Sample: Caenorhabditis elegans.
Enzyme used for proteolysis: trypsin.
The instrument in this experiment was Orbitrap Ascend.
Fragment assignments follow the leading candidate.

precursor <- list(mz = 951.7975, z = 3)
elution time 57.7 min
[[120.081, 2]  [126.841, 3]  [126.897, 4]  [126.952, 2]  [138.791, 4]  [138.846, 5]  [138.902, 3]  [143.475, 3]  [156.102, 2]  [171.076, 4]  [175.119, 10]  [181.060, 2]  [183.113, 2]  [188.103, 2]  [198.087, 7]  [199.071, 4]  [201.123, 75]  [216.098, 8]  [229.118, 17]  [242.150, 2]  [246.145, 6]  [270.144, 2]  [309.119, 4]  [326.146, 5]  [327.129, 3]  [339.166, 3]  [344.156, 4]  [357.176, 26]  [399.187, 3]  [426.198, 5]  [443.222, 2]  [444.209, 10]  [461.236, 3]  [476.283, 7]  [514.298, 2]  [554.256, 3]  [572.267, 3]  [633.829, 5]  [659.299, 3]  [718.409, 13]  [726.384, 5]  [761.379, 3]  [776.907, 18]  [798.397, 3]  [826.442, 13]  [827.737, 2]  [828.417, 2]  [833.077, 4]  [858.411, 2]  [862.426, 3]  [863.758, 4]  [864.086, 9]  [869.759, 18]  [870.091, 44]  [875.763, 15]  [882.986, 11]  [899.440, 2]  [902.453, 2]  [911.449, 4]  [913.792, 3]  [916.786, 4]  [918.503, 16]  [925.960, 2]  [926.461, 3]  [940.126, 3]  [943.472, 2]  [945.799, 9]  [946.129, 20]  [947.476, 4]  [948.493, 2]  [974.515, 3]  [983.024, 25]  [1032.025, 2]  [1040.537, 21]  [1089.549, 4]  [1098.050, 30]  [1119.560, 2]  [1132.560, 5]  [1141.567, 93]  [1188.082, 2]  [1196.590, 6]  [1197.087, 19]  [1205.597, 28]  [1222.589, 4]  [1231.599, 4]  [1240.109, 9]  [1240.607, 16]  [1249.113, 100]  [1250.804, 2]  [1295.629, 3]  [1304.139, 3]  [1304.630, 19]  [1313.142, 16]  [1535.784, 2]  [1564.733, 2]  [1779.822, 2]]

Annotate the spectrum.
175.119 y1, 476.283 y4, 718.409 y6, 947.476 y8, 633.829 y10^2, 726.384 y11^2, 776.907 y12^2, 826.442 y13^2, 882.986 y14^2, 918.503 y15^2, 983.024 y16^2, 1040.537 y17^2, 1098.050 y18^2, 1141.567 y19^2, 1205.597 y20^2, 1249.113 y21^2, 833.077 y21^3, 1313.142 y22^2, 875.763 y22^3, 229.118 b2, 357.176 b3, 444.209 b4, 572.267 b5, 659.299 b6, 1535.784 y12-NH3, 974.515 y16-NH3^2, 1032.025 y17-NH3^2, 1132.560 y19-H2O^2, 1196.590 y20-H2O^2, 1197.087 y20-NH3^2, 1240.109 y21-H2O^2, 1240.607 y21-NH3^2, 1304.139 y22-H2O^2, 1304.630 y22-NH3^2, 339.166 b3-H2O, 426.198 b4-H2O, 554.256 b5-H2O, 201.123 a2, 945.799 parent-H2O^3, 946.129 parent-NH3^3, 188.103 internal-QS-CO, 198.087 internal-QS-H2O, 216.098 internal-QS, 242.150 internal-IQ, 326.146 internal-QSQ-H2O, 344.156 internal-QSQ

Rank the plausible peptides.
DIQSQSDDEALVTK[Carbamidomethyl]YRNDLESLTR
Confidence: probable, 90%